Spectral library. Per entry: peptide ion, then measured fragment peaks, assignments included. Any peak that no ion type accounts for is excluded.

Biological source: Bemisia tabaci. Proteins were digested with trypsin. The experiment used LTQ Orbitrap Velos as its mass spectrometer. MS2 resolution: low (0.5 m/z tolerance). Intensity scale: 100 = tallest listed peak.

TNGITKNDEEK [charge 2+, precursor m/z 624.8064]
216.1   4.8 "b2" | 255.1   5.4 "b3-H2O" | 273.2   8.4 "b3" | 517.4   33.5 "y9²⁺" | 520.2   4.6 "y4" |
597.4   5.1 "b6-H2O" | 615.6   100.0 "parent-H2O²⁺" | 634.1   10.6 "y5" | 762.3   9.6 "y6" | 763.4   5.5 "y6 isotope" |
827.4   4.5 "b8-NH3" | 844.3   18.5 "b8" | 845.3   11.7 "b8 isotope" | 863.3   51.9 "y7" | 864.4   19.8 "y7 isotope" |
956.3   7.0 "b9-NH3" | 973.3   20.6 "b9" | 974.3   9.7 "b9 isotope" | 976.3   6.6 "y8" | 1033.3   20.0 "y9" |
1034.3   10.5 "y9 isotope" | 1102.4   10.1 "b10" | 1103.4   4.9 "b10 isotope"
Chance of being right: 99%

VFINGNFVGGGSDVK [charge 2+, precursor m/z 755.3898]
219.1   4.0 "a2" | 246.2   5.5 "y2" | 247.2   14.1 "b2" | 474.3   8.2 "b4" | 505.3   6.0 "y5" |
514.3   2.8 "b5-NH3" | 531.3   2.5 "b5" | 562.2   17.8 "y6" | 563.3   3.8 "y6 isotope" | 619.3   100.0 "y7" |
620.3   25.0 "y7 isotope" | 628.3   13.3 "b6-NH3" | 629.4   5.7 "b6-NH3 isotope" | 632.5   75.0 "y13²⁺" | 645.3   7.7 "b6" |
718.4   43.6 "y8" | 719.4   15.3 "y8 isotope" | 746.7   66.8 "parent-H2O²⁺" | 775.3   20.0 "b7-NH3" | 776.3   9.5 "b7-NH3 isotope" |
792.4   6.4 "b7" | 793.3   4.3 "b7 isotope" | 865.4   23.2 "y9" | 866.4   8.7 "y9 isotope" | 873.5   2.3 "b8-H2O" |
874.4   26.4 "b8-NH3" | 875.4   15.2 "b8-NH3 isotope" | 891.4   14.5 "b8" | 892.4   7.1 "b8 isotope" | 931.5   6.7 "b9-NH3" |
948.4   4.4 "b9" | 979.4   12.7 "y10" | 980.5   8.0 "y10 isotope" | 988.4   2.4 "b10-NH3" | 1005.4   2.3 "b10" |
1036.3   37.2 "y11" | 1037.4   19.9 "y11 isotope" | 1045.6   2.4 "b11-NH3" | 1062.4   2.6 "b11" | 1133.4   6.4 "y12-NH3" |
1134.3   2.9 "y12-NH3 isotope" | 1150.4   47.6 "y12" | 1151.4   28.0 "y12 isotope" | 1247.5   9.3 "b13-NH3" | 1248.3   3.1 "b13-NH3 isotope" |
1263.5   17.4 "y13" | 1264.5   21.2 "b13" | 1265.4   8.7 "b13 isotope" | 1346.5   4.1 "b14-NH3" | 1347.4   2.5 "b14-NH3 isotope" |
1363.5   6.3 "b14" | 1364.4   4.0 "b14 isotope"
Chance of being right: 99%

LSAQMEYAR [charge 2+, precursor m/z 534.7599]
173.1   4.8 "a2" | 175.1   4.4 "y1" | 183.2   5.3 "b2-H2O" | 201.1   11.9 "b2" | 246.3   20.6 "y2" |
254.2   10.2 "b3-H2O" | 435.0   36.5 "y7²⁺" | 478.4   10.4 "y8²⁺" | 513.3   7.6 "b5-H2O" | 520.3   7.3 "y4-H2O" |
525.5   66.1 "parent-H2O²⁺" | 538.3   3.2 "y4" | 660.3   12.5 "b6" | 661.3   3.4 "b6 isotope" | 669.3   100.0 "y5" |
670.3   17.3 "y5 isotope" | 797.3   38.4 "y6" | 798.4   9.5 "y6 isotope" | 805.3   2.9 "b7-H2O" | 823.2   4.2 "b7" |
851.3   3.6 "y7-NH3" | 868.3   65.7 "y7" | 869.4   15.5 "y7 isotope" | 894.3   4.7 "b8" | 938.4   2.7 "y8-NH3" |
955.3   19.9 "y8" | 956.3   7.7 "y8 isotope"
Chance of being right: 99%